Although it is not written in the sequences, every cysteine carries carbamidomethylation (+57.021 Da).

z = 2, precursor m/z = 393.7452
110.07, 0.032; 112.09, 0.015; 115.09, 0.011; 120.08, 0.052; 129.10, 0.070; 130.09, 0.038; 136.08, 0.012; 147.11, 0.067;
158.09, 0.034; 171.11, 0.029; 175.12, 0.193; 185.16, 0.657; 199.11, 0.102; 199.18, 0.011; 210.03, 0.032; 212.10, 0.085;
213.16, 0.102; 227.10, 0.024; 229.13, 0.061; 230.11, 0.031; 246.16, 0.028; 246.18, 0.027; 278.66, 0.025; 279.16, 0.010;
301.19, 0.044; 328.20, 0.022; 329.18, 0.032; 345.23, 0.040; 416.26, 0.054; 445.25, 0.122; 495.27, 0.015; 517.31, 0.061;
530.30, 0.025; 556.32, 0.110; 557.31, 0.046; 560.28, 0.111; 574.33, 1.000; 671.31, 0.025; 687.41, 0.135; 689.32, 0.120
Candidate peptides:
  VIGTAVAR: firm, 99%
Mods: none; Error: -0.1 ppm; Matched intensity: 74%; Cleavages seen: 7 of 7; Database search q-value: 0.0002; Source protein: Guanine nucleotide exchange factor VAV2 (VAV2, P52735); Measured neutral mass: 785.476 Da; Stretches of unproven order: none
Fragment assignments:
Imm-R-NH3 112.09
y1-NH3 158.09
int. IG 171.11
y1 175.12
a2 185.16
int. GTA-H2O 212.10
b2 213.16
y2-NH3 229.13
int. GTA 230.11
y2 246.16
y6-H2O++ 278.66
y3-NH3 328.20
int. GTAV 329.18
y3 345.23
y4 416.26
y5 517.31
y6-H2O 556.32
y6-NH3 557.31
y6 574.33
y7 687.41

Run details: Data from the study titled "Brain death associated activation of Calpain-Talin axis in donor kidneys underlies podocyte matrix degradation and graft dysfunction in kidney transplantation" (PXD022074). The origin of the sample is Homo sapiens. The sample: run type: fraction series; material: kidney cortex biopsy, pooled; fraction: gel slice 08. Enzymatic digestion was performed using trypsin. The mass spectrometer used for acquisition was Q Exactive HF.